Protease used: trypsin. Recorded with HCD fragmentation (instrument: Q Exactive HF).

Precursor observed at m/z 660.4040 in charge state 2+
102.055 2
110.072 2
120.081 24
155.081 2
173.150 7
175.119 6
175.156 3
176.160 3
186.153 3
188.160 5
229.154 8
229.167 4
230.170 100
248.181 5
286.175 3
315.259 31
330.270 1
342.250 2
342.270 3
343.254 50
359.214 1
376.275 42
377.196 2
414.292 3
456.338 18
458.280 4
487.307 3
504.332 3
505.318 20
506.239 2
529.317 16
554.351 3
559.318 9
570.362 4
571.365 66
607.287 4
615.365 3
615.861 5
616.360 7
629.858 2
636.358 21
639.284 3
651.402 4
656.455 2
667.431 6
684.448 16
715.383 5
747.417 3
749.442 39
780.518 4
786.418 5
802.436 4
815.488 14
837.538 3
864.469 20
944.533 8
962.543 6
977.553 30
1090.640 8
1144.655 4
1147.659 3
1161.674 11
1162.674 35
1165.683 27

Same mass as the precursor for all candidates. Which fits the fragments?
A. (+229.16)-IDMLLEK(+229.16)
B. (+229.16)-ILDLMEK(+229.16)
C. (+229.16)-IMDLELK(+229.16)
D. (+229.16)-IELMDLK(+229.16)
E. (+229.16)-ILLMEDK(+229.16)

B: (+229.16)-ILDLMEK(+229.16). Matched b and y ions by option: 7 for A, 12 for B, 4 for C, 4 for D and 6 for E.

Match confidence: 99%
Ions assigned: cleaved tag = 230.17, b3 = 571.37, b1 = 343.25, y1 = 376.28, y4 = 749.44, a1 = 315.26, y6 = 977.55, y3 = 636.36, y5 = 864.47, y2 = 505.32, b2 = 456.34, b4 = 684.45, b5 = 815.49, b6 = 944.53, prec-18(2+) = 651.40, y2-18 = 487.31, a4 = 656.46, imm. E = 102.06